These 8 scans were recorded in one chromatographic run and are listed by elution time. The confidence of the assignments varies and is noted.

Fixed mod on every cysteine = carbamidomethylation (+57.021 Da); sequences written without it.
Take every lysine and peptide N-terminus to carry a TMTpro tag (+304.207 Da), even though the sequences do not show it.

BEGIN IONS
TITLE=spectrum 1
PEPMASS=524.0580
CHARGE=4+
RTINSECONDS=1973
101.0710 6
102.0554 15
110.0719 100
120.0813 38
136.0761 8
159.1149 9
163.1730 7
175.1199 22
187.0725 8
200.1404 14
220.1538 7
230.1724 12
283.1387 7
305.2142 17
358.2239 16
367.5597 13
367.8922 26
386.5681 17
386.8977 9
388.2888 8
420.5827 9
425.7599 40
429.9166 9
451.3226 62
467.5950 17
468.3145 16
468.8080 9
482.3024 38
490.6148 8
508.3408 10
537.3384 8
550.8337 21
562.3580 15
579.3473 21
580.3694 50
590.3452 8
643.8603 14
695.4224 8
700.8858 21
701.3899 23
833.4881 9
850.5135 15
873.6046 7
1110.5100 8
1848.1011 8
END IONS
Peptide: RFLEIHGENIEK [very high, 99%]
Cleavages seen: 8 of 11
Protein: Ganglioside-induced differentiation-associated protein 2 (Gdap2, Q9DBL2)
Position in protein: 191-202
Taxon: Mus musculus
Neutral mass: 2092.203 Da
Order not fixed by the main ion series: R1-E4
Interpreted peaks: [(451.32, "y1"), (580.37, "y2"), (850.51, "b4"), (425.76, "b4++"), (482.30, "b5++"), (550.83, "b6++"), (367.56, "b6+++"), (579.35, "b7++"), (386.57, "b7+++"), (643.86, "b8++"), (700.89, "b9++"), (467.60, "b9+++"), (562.36, "y2-H2O"), (833.49, "b4-NH3"), (187.07, "int GE"), (102.06, "immonium E"), (110.07, "immonium H"), (120.08, "immonium F"), (305.21, "whole tag"), (701.39, "b9++ 13C")]

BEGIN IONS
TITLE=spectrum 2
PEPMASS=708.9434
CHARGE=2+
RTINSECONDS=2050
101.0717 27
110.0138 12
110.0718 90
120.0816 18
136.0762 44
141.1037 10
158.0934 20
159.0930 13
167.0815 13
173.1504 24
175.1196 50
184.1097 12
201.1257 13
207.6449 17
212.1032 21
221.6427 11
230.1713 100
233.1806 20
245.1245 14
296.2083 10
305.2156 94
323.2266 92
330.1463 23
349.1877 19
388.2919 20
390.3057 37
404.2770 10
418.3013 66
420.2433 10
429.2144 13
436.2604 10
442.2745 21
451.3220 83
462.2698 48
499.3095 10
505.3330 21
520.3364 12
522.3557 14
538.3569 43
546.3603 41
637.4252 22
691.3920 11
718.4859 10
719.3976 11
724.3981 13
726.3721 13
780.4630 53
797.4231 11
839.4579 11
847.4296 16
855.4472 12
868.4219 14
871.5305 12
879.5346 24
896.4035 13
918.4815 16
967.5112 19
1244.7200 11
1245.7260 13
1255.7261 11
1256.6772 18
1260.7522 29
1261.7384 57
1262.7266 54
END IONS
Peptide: LQYAVSK [high, 95%]
Cleavages seen: 5 of 6
Protein: Junction-mediating and -regulatory protein (Jmy, Q9QXM1)
Position in protein: 471-477
Taxon: Mus musculus
Neutral mass: 1415.872 Da
Order not fixed by the main ion series: Y3-A4
Interpreted peaks: [(451.32, "y1"), (538.36, "y2"), (637.43, "y3"), (871.53, "y5"), (436.26, "y5++"), (418.30, "b1"), (546.36, "b2"), (780.46, "b4"), (879.53, "b5"), (390.31, "a1"), (101.07, "immonium Q"), (136.08, "immonium Y"), (305.22, "whole tag")]

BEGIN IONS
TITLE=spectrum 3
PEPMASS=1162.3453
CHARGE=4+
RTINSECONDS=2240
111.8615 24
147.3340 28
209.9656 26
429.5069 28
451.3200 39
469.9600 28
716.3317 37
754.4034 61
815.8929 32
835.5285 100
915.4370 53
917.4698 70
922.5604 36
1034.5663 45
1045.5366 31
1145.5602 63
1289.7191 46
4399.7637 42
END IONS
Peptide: ASQYYQEQEQAQAVVTTTTPSTQAQQGQPAQASPSSIK [low, 60%]; or none of these [low, 40%]
Neutral mass: 4645.352 Da
Interpreted peaks: [(451.32, "y1"), (835.53, "y5"), (922.56, "y6"), (1289.72, "y10"), (754.40, "b4"), (917.47, "b5"), (1045.54, "b6")]

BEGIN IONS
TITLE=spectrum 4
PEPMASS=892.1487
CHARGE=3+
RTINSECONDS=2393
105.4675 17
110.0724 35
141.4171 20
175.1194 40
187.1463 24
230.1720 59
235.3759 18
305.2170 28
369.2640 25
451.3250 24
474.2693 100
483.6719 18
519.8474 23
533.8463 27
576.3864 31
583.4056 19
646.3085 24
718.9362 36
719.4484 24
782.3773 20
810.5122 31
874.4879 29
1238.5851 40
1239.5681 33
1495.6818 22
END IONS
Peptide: KIDTIAADESFTQGDLGER [high, 90%]
Cleavages seen: 7 of 18
Neutral mass: 2673.424 Da
Order not fixed by the main ion series: I2-T4, A6-D8, E9-Q13, G14-D15, L16-E18
Interpreted peaks: [(175.12, "y1"), (474.27, "y4"), (646.31, "y6"), (1238.59, "y11"), (1495.68, "y14"), (369.26, "b1++"), (533.85, "b4++"), (718.94, "b8++"), (305.22, "whole tag")]

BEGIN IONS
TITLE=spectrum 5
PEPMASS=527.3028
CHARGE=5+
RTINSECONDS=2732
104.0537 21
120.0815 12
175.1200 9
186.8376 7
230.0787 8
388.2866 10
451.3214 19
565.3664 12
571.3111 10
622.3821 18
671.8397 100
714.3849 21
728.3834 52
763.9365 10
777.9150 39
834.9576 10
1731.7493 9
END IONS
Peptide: ELRDHADSNIVIMLVGNK [high, 90%]
Cleavages seen: 6 of 17
Neutral mass: 2631.478 Da
Order not fixed by the main ion series: E1-N9, I12-V15
Interpreted peaks: [(451.32, "y1"), (565.37, "y2"), (622.38, "y3"), (671.84, "b9++"), (728.38, "b10++"), (777.92, "b11++"), (104.05, "immonium M")]

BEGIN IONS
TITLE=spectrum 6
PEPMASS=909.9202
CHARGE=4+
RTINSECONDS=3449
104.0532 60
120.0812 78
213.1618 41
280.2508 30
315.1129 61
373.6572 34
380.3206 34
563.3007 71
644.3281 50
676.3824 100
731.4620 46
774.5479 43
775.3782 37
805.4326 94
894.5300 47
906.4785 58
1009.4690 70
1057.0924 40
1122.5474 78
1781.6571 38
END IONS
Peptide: EELETCMVNQSPGCPDYSILSFMGAFHGR [high, 90%]
Cleavages seen: 8 of 28
Protein: 4-aminobutyrate aminotransferase, mitochondrial (Abat, P61922)
Position in protein: 192-220
Taxon: Mus musculus
Neutral mass: 3635.652 Da
Order not fixed by the main ion series: E1-E2, C6-I19, S21-F22, G24-R29
Interpreted peaks: [(644.33, "y6"), (775.38, "y7"), (1009.47, "y9"), (1122.55, "y10"), (563.30, "b2"), (676.38, "b3"), (805.43, "b4"), (906.48, "b5"), (315.11, "int PGC"), (104.05, "immonium M"), (120.08, "immonium F")]

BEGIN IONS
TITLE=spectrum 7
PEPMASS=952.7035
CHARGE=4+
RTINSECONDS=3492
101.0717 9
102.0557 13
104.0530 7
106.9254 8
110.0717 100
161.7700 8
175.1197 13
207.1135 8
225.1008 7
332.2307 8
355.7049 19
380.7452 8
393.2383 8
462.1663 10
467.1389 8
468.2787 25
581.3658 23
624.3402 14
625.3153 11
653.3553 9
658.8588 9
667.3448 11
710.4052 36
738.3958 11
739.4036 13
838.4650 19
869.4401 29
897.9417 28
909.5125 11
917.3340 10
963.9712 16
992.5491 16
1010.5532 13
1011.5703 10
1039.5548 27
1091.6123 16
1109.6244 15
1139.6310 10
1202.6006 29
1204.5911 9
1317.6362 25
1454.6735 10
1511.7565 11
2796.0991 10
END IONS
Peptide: YIEQATVHSSMNEMLEEGHDYAVMLYTWR [very high, 99%]
Cleavages seen: 16 of 28
Protein: Cytoplasmic FMR1-interacting protein 2 (Cyfip2, Q5SQX6)
Position in protein: 59-87
Taxon: Mus musculus
Neutral mass: 3806.785 Da
Order not fixed by the main ion series: H8-E13, M14-G18, A22-V23, Y26-W28
Interpreted peaks: [(175.12, "y1"), (625.32, "y4"), (738.40, "y5"), (869.44, "y6"), (1039.55, "y8"), (1202.60, "y9"), (1317.64, "y10"), (1454.67, "y11"), (468.28, "b1"), (581.37, "b2"), (710.41, "b3"), (838.47, "b4"), (909.51, "b5"), (1010.55, "b6"), (1109.62, "b7"), (897.94, "b13++"), (992.55, "b6-H2O"), (1091.61, "b7-H2O"), (658.86, "b9-NH3++"), (225.10, "int HS"), (462.17, "int SMNE"), (101.07, "immonium Q"), (102.06, "immonium E"), (104.05, "immonium M"), (110.07, "immonium H")]

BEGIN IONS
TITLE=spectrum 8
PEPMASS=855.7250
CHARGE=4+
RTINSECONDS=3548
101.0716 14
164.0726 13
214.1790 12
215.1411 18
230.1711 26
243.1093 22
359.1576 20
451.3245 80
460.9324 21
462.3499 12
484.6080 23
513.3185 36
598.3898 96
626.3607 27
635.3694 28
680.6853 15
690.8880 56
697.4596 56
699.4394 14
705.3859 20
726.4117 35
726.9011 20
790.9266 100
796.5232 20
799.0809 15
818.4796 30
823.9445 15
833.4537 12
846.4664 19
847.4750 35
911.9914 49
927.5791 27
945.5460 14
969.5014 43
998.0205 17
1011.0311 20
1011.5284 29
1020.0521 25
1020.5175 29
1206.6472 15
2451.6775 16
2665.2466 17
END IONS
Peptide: SSKNPEEAELEDTLNQVMVVFK [very high, 99%]
Cleavages seen: 13 of 21
Protein: Cullin-1 (Cul1, Q9WTX6)
Position in protein: 433-454
Taxon: Mus musculus
Neutral mass: 3418.871 Da
Order not fixed by the main ion series: S1-N4, P5-E6, T13-V17
Interpreted peaks: [(451.32, "y1"), (598.39, "y2"), (697.46, "y3"), (796.52, "y4"), (927.58, "y5"), (513.32, "b4++"), (626.36, "b6++"), (690.89, "b7++"), (726.41, "b8++"), (790.93, "b9++"), (847.48, "b10++"), (911.99, "b11++"), (969.50, "b12++"), (1011.03, "b13-H2O++"), (1011.53, "b13-NH3++"), (215.14, "int TL"), (243.11, "int NQ"), (101.07, "immonium Q")]

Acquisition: Sample organism: Mus musculus. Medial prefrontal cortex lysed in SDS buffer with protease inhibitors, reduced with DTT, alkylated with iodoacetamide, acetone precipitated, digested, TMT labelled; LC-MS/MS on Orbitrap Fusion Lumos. Sample details: material: medial prefrontal cortex. enzyme=trypsin. Instrument for these spectra: Orbitrap Fusion Lumos.